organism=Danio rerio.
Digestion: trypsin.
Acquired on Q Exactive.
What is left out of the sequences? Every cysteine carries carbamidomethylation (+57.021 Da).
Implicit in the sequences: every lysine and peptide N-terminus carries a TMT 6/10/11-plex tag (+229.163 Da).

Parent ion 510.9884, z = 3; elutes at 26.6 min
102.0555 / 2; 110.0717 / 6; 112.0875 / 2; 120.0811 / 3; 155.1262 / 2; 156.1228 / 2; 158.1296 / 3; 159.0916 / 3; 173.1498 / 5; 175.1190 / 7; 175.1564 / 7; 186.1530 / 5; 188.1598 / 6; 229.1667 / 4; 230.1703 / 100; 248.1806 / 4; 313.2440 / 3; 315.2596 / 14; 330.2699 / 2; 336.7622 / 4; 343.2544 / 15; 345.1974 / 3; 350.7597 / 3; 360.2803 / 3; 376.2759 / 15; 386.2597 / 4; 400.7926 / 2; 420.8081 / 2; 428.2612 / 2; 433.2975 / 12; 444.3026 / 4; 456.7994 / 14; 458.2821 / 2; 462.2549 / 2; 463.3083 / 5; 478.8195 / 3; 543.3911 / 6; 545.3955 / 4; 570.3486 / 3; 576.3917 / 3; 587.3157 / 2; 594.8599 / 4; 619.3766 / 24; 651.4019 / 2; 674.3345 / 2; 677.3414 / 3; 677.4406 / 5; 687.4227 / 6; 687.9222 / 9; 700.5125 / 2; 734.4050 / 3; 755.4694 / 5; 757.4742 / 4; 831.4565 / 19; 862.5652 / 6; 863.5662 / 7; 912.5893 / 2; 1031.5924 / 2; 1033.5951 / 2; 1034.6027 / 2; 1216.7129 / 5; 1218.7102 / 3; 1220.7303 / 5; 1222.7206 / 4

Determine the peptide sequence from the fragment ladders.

At charge 3+, a precursor m/z of 510.9884 gives a neutral mass of 1529.943 Da.

y ions, from the C-terminus, starting at water plus a proton (19.018):
y1 376.2759: +357.2581 = K(+229.16)
y2 433.2975: +57.0216 = G
y3 619.3766: +186.0791 = W
y4 734.4050: +115.0284 = D
y5 831.4565: +97.0515 = P
Remainder from the last y ion to MH+: 699.49 = tentatively K(+229.16) + L/I, after taking off the terminal +229.16, order unknown

Take a proton (1.007) as the start and read the b series from the N-terminus:
b1 343.2544: +342.2471 = L/I with the terminal +229.16
b2 700.5125: +357.2581 = K(+229.16)
b4 912.5893: +212.0768 = tentatively D + P, order unknown
Step from the final b ion to the whole peptide (MH+ - H2O): 600.35 = a gap that this step does not resolve

The peptide in the match is IKPDWGK, at 1529.954 Da by calculation. The ladders do not distinguish L from I.

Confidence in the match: 0.99
Fragment assignments:
159.0916: Imm-W
230.1703: tag ion
315.2596: a1
343.2544: b1
350.7597: b2++
376.2759: y1
433.2975: y2
456.7994: b4++
570.3486: internal KPD
594.8599: y6++
619.3766: y3
700.5125: b2
734.4050: y4
831.4565: y5
912.5893: b4